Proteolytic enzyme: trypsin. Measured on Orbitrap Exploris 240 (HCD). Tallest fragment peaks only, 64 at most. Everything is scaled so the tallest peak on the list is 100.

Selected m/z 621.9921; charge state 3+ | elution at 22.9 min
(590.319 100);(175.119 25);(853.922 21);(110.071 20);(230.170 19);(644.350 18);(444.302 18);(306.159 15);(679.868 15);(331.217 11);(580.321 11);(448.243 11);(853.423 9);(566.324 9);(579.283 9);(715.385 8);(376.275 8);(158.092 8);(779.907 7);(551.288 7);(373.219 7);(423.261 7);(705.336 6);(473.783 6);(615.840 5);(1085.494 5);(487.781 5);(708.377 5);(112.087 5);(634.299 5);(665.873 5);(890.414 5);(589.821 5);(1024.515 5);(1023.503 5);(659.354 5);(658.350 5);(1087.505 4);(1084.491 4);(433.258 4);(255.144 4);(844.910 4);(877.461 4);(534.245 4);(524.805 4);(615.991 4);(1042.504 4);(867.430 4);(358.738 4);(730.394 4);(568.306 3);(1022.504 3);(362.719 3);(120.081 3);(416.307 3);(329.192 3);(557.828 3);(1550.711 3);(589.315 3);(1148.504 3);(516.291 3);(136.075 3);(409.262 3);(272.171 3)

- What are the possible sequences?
  (tmt)-K(tmt)EEEGQAGAAEMR
Certainty: almost certain
Alternatives: none

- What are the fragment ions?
  175.119 -> y1, 230.170 -> intact tag, 644.350 -> b8²⁺, 306.159 -> y2, 679.868 -> b9²⁺, 580.321 -> b6²⁺, 715.385 -> b10²⁺, 158.092 -> y1-NH3, 779.907 -> b11²⁺, 423.261 -> b3²⁺, 705.336 -> y7, 615.840 -> b7²⁺, 487.781 -> b4²⁺, 112.087 -> imm R-NH3, 634.299 -> y6, 890.414 -> y9, 615.991 -> p-H2O³⁺, 358.738 -> b2²⁺, 1148.504 -> y11, 516.291 -> b5²⁺